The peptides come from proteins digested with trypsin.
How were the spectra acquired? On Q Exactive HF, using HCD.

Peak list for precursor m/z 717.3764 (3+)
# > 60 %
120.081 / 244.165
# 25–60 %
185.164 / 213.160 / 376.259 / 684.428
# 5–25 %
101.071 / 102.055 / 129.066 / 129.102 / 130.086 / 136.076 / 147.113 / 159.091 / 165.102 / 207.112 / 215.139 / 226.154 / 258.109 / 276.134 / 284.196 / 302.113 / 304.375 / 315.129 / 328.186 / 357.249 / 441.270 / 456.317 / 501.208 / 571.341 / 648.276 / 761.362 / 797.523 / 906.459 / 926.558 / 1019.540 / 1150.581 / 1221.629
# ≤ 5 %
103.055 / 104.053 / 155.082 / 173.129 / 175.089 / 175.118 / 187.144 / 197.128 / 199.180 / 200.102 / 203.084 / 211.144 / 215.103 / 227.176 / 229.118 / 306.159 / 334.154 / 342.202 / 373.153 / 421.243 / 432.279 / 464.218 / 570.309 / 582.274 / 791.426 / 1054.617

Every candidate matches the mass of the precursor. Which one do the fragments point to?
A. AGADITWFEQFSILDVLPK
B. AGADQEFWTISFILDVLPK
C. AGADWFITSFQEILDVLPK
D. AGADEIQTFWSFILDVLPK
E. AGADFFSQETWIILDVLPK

Pick C, AGADWFITSFQEILDVLPK. Matching the b and y ions to the spectrum gives 10 for A, 10 for B, 14 for C, 10 for D and 10 for E.

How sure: 99%
Peak identities:
a2 101.071
imm(E) 102.055
imm(F) 120.081
b2 129.066
y1-18 129.102
y1-17 130.086
y1 147.113
imm(W) 159.091
int(VL-28) 185.164
int(IT-28) 187.144
int(IT-18) 197.128
int(IL-28) 199.180
b3 200.102
int(LP) 211.144
int(VL) 213.160
int(DV) 215.103
int(IT) 215.139
y2-18 226.154
int(IL) 227.176
int(LD) 229.118
y2 244.165
int(QE) 258.109
int(FQ) 276.134
int(DW) 302.113
int(WF-28) 306.159
b4 315.129
int(LDV) 328.186
int(WF) 334.154
int(ILD) 342.202
y3 357.249
int(ILDV) 441.270
y4 456.317
b5 501.208
y5 571.341
b6 648.276
y6 684.428
b7 761.362
y8 926.558
y9 1054.617